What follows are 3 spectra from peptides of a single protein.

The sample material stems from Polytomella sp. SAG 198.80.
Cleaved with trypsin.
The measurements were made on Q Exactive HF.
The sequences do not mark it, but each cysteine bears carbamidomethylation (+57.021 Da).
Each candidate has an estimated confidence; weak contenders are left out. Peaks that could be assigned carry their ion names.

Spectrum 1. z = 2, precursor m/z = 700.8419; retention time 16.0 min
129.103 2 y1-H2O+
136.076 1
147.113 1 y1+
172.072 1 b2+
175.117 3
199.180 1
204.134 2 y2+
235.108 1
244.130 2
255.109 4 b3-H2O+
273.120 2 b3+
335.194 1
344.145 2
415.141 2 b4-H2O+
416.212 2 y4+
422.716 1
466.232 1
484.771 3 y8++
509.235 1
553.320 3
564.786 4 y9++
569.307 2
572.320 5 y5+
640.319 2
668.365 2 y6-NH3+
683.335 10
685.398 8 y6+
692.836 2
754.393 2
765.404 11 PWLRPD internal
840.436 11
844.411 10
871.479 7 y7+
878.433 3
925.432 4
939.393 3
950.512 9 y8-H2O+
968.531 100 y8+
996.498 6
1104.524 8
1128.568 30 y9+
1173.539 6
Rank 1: NGTCPWLRPDGK (prob. 99%)

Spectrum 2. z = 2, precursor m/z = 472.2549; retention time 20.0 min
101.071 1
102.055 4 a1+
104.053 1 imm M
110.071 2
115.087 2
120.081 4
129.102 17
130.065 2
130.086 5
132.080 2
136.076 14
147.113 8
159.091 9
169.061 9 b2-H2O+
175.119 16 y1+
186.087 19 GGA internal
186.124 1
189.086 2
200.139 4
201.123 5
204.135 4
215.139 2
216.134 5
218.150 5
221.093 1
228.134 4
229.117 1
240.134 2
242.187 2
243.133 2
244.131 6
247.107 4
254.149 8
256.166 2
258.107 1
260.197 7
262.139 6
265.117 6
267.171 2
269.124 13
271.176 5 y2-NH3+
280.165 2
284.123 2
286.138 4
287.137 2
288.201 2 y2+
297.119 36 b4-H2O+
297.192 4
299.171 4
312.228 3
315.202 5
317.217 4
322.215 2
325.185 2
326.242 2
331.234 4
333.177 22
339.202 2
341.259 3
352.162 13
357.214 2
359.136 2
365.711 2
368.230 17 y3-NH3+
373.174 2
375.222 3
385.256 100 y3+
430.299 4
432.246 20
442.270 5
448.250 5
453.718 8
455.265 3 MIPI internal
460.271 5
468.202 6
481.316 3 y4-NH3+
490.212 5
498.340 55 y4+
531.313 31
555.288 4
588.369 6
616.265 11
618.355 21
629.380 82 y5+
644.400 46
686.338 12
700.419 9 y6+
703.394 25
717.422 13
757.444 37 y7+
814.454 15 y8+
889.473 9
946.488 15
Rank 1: EGGAMIPIR (prob. 99%)

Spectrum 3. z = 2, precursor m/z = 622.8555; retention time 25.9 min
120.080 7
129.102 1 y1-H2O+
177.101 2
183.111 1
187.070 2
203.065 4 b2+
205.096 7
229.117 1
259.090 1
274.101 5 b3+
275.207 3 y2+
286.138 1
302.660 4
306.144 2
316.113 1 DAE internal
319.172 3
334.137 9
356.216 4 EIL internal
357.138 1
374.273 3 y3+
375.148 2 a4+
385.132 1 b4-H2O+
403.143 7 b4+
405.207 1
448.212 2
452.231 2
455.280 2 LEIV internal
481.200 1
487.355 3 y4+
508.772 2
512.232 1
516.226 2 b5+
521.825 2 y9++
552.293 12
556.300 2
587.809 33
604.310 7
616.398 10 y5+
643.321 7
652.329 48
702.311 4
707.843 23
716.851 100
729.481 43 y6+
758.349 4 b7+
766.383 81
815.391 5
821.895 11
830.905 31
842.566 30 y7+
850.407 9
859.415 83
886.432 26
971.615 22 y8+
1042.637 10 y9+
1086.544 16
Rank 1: SDAEILEIVKK (prob. 99%)

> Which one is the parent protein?
S-adenosylmethionine synthase (PPAR00522_LOCUS7771, A0A7S0YBR9, Polytomella parva).

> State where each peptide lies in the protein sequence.
NGTCPWLRPDGK (161-172), EGGAMIPIR (182-190), SDAEILEIVKK (332-342).

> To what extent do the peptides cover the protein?
8%, that is 32 of 389 residues.